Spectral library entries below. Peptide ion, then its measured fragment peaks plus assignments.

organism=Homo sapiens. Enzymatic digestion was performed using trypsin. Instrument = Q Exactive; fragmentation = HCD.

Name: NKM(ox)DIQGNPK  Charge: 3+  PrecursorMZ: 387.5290
MZ 101.071 int 14 id imm(Q)
MZ 129.102 int 44 id y1-H2O
MZ 130.065 int 3
MZ 130.086 int 4 id y1-NH3
MZ 147.113 int 16 id y1
MZ 158.060 int 3
MZ 159.091 int 7
MZ 170.060 int 3
MZ 175.118 int 8
MZ 184.108 int 3
MZ 186.087 int 3 id int QG
MZ 195.594 int 3 id b3 2+
MZ 201.123 int 9
MZ 207.791 int 7
MZ 207.804 int 4
MZ 209.092 int 12
MZ 216.101 int 8
MZ 226.118 int 14 id b2-NH3
MZ 226.155 int 27 id y2-H2O
MZ 243.145 int 19 id b2
MZ 244.165 int 100 id y2
MZ 253.107 int 13 id b4 2+
MZ 263.070 int 7 id int M(ox)D
MZ 263.652 int 8
MZ 269.620 int 4
MZ 278.625 int 7
MZ 282.119 int 9
MZ 283.103 int 11
MZ 287.138 int 6
MZ 295.651 int 30
MZ 300.129 int 12 id int QGN
MZ 303.872 int 7
MZ 313.187 int 7
MZ 341.181 int 6 id y3-NH3
MZ 348.157 int 3
MZ 358.208 int 7 id y3
MZ 370.244 int 7
MZ 376.153 int 3 id int M(ox)DI
MZ 380.154 int 3
MZ 390.181 int 6 id b3
MZ 391.163 int 4 id int KM(ox)D
MZ 401.149 int 13
MZ 407.155 int 3
MZ 415.229 int 52 id y4
MZ 419.159 int 3
MZ 424.179 int 4
MZ 441.209 int 20 id b4-CH4SO
MZ 459.291 int 22
MZ 470.168 int 3
MZ 471.154 int 7
MZ 476.254 int 3
MZ 486.237 int 12
MZ 488.180 int 16 id b4-NH3
MZ 496.760 int 3
MZ 505.206 int 68 id b4
MZ 509.234 int 3
MZ 522.233 int 7
MZ 525.276 int 15
MZ 526.260 int 86 id y5-NH3
MZ 528.760 int 6
MZ 543.287 int 54 id y5
MZ 553.271 int 3
MZ 618.291 int 7 id b5
MZ 771.395 int 3 id y7
Probability: 99%

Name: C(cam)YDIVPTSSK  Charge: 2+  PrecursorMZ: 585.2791
MZ 110.071 int 5
MZ 116.016 int 2
MZ 120.081 int 4
MZ 129.102 int 10 id y1-H2O
MZ 130.086 int 4 id y1-NH3
MZ 133.043 int 21 id a1
MZ 136.075 int 9 id imm(Y)
MZ 147.112 int 6 id y1
MZ 159.076 int 2
MZ 161.038 int 4
MZ 171.112 int 2 id int PT-CO
MZ 175.119 int 4
MZ 181.097 int 2 id int PT-H2O
MZ 188.070 int 2
MZ 197.128 int 2 id int VP
MZ 199.107 int 2 id int PT
MZ 201.123 int 3 id int DI-CO
MZ 205.097 int 7
MZ 216.133 int 2 id y2-H2O
MZ 229.118 int 4 id int DI
MZ 233.092 int 5
MZ 234.145 int 4 id y2
MZ 249.159 int 2
MZ 251.085 int 5
MZ 260.105 int 2
MZ 268.129 int 5 id int PTS-H2O
MZ 278.095 int 3
MZ 279.079 int 14
MZ 286.139 int 3 id int PTS
MZ 296.106 int 82 id a2
MZ 303.165 int 2 id y3-H2O
MZ 307.075 int 4
MZ 321.176 int 12 id y3
MZ 324.101 int 13 id b2
MZ 355.160 int 3
MZ 373.171 int 3 id int PTSS
MZ 391.181 int 2
MZ 392.180 int 3 id int YDI
MZ 421.117 int 5 id b3-H2O
MZ 422.099 int 5
MZ 422.224 int 6 id y4
MZ 432.209 int 2
MZ 439.127 int 45 id b3
MZ 483.254 int 2
MZ 501.265 int 12 id y5-H2O
MZ 507.190 int 2
MZ 519.276 int 100 id y5
MZ 524.217 int 6 id a4
MZ 535.279 int 2
MZ 552.210 int 7 id b4
MZ 576.270 int 4 id prec-H2O 2+
MZ 588.346 int 2
MZ 600.334 int 3 id y6-H2O
MZ 618.344 int 30 id y6
MZ 622.401 int 2
MZ 633.270 int 2 id b5-H2O
MZ 651.279 int 2 id b5
MZ 665.289 int 2
MZ 731.428 int 15 id y7
MZ 764.359 int 2
MZ 828.444 int 3 id y8-H2O
MZ 846.454 int 47 id y8
MZ 892.419 int 2
MZ 1009.515 int 7 id y9
Probability: 99%

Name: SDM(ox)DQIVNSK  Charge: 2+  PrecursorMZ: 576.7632
MZ 110.071 int 10
MZ 115.050 int 7
MZ 129.102 int 39 id y1-H2O
MZ 130.086 int 10 id y1-NH3
MZ 147.113 int 28 id y1
MZ 157.061 int 26
MZ 175.071 int 18 id a2
MZ 175.119 int 12
MZ 182.044 int 13
MZ 199.071 int 12
MZ 202.081 int 7 id int NS
MZ 203.066 int 21 id b2
MZ 216.134 int 10 id y2-H2O
MZ 234.145 int 56 id y2
MZ 244.092 int 13 id int DQ
MZ 263.069 int 31 id int DM(ox)
MZ 268.093 int 9
MZ 269.106 int 22
MZ 286.103 int 12 id b3-CH4SO
MZ 313.150 int 6
MZ 330.176 int 6 id y3-H2O
MZ 331.161 int 26 id y3-NH3
MZ 332.091 int 9 id b3-H2O
MZ 348.187 int 100 id y3
MZ 350.101 int 18 id b3
MZ 357.176 int 14 id int DQI
MZ 383.119 int 8
MZ 391.127 int 17 id int M(ox)DQ
MZ 401.130 int 6 id b4-CH4SO
MZ 430.230 int 9 id y4-NH3
MZ 435.221 int 9
MZ 443.734 int 18 id y8-CH4SO 2+
MZ 447.117 int 9 id b4-H2O
MZ 447.255 int 94 id y4
MZ 465.128 int 16 id b4
MZ 475.734 int 8 id y8 2+
MZ 482.154 int 11
MZ 501.246 int 8
MZ 504.211 int 10 id int M(ox)DQI
MZ 506.155 int 5 id int DM(ox)DQ
MZ 510.774 int 9
MZ 511.177 int 9
MZ 527.243 int 8
MZ 529.187 int 9 id b5-CH4SO
MZ 531.238 int 7
MZ 535.757 int 9
MZ 544.763 int 15 id prec-CH4SO 2+
MZ 558.282 int 16
MZ 560.339 int 58 id y5
MZ 593.185 int 16 id b5
MZ 642.270 int 6 id b6-CH4SO
MZ 670.388 int 7 id y6-H2O
MZ 671.371 int 26 id y6-NH3
MZ 688.396 int 31 id y6
MZ 706.268 int 8 id b6
MZ 783.409 int 14
MZ 784.412 int 22
MZ 786.398 int 11 id y7-NH3
MZ 803.423 int 79 id y7
MZ 813.409 int 6
MZ 882.478 int 10
MZ 883.479 int 25
MZ 886.461 int 15 id y8-CH4SO
MZ 950.457 int 16 id y8
Probability: 99%

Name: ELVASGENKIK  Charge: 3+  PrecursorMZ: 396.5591
MZ 102.055 int 23 id a1
MZ 110.071 int 17
MZ 120.081 int 29
MZ 129.066 int 13
MZ 129.102 int 99 id y1-H2O
MZ 130.086 int 69 id y1-NH3
MZ 131.081 int 28 id int AS-CO
MZ 136.075 int 7
MZ 141.066 int 13 id int AS-H2O
MZ 143.118 int 37 id int VA-CO
MZ 147.113 int 100 id y1
MZ 159.076 int 37 id int AS
MZ 171.112 int 29 id int VA
MZ 173.092 int 15
MZ 175.118 int 7
MZ 185.128 int 7
MZ 187.071 int 12 id int GE
MZ 197.128 int 91
MZ 199.180 int 82
MZ 201.087 int 30
MZ 204.134 int 18
MZ 207.827 int 21
MZ 215.139 int 59 id a2
MZ 219.076 int 20
MZ 219.149 int 15
MZ 225.123 int 15 id b2-H2O
MZ 226.118 int 11
MZ 227.175 int 22
MZ 243.133 int 7 id b2
MZ 243.145 int 16 id int NK
MZ 258.144 int 12 id int VAS
MZ 260.196 int 13 id y2
MZ 296.196 int 7
MZ 303.882 int 11
MZ 314.170 int 13
MZ 324.191 int 14 id b3-H2O
MZ 330.107 int 13
MZ 338.182 int 7
MZ 344.702 int 27 id y6 2+
MZ 347.171 int 18
MZ 356.228 int 7 id int NKI
MZ 379.214 int 10 id y7-H2O 2+
MZ 388.218 int 92 id y7 2+
MZ 414.732 int 13 id y8-H2O 2+
MZ 419.154 int 14
MZ 423.736 int 61 id y8 2+
MZ 430.230 int 38
MZ 473.271 int 7 id y9 2+
MZ 502.333 int 22 id y4
MZ 532.238 int 14
MZ 542.292 int 19
MZ 547.252 int 11
MZ 564.330 int 14
MZ 565.260 int 43
MZ 629.323 int 25
MZ 631.376 int 16 id y5
MZ 660.334 int 13
MZ 678.343 int 29
MZ 688.397 int 67 id y6
MZ 692.321 int 7
MZ 695.357 int 7
MZ 700.362 int 15
MZ 775.429 int 71 id y7
MZ 846.466 int 34 id y8
Probability: 99%